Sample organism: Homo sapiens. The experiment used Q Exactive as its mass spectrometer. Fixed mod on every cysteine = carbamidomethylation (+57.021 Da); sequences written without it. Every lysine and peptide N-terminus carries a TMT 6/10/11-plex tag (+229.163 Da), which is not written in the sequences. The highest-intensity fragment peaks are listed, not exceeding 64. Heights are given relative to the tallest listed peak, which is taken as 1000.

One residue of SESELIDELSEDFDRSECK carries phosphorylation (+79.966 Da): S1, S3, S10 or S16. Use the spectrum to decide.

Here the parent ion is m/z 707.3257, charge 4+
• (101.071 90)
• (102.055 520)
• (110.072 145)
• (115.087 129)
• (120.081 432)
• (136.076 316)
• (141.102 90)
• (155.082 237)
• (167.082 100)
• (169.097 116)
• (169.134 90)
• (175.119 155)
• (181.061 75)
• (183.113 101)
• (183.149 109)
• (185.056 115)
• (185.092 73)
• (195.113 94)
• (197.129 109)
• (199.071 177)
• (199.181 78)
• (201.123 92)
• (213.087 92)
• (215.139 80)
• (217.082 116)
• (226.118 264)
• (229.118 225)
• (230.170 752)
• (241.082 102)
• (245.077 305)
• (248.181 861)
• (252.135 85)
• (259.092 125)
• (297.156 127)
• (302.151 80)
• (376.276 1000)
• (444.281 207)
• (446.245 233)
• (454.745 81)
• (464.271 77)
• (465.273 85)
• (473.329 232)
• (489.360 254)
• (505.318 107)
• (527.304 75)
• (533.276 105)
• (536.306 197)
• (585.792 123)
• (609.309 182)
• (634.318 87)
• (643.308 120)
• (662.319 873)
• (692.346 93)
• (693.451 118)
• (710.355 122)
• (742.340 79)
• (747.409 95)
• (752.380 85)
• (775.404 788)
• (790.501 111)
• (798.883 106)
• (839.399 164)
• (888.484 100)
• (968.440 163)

Modification site S10, peptide SESELIDELS(ph)EDFDRSECK. Putting the modification on S10 matches y7 2+ at 585.792, y8 2+ at 643.308 and y4 at 752.380; putting it on S16 does not. Agreement with b3 at 533.276, b4 at 662.319 and b5 at 775.404 is found for S10 but not for S3. What is seen for b3 at 533.276, b4 at 662.319 and b5 at 775.404 fits S10 and does not fit S1.

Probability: 99%
Fragment annotation:
- 102.055: imm E
- 120.081: imm F
- 230.170: intact tag
- 376.276: y1
- 446.245: b2
- 454.745: y5 2+
- 533.276: b3
- 536.306: y2
- 585.792: y7 2+
- 634.318: a4
- 643.308: y8 2+
- 662.319: b4
- 742.340: y10-H3PO4 2+
- 747.409: a5
- 752.380: y4
- 775.404: b5
- 798.883: y11-H3PO4 2+
- 888.484: b6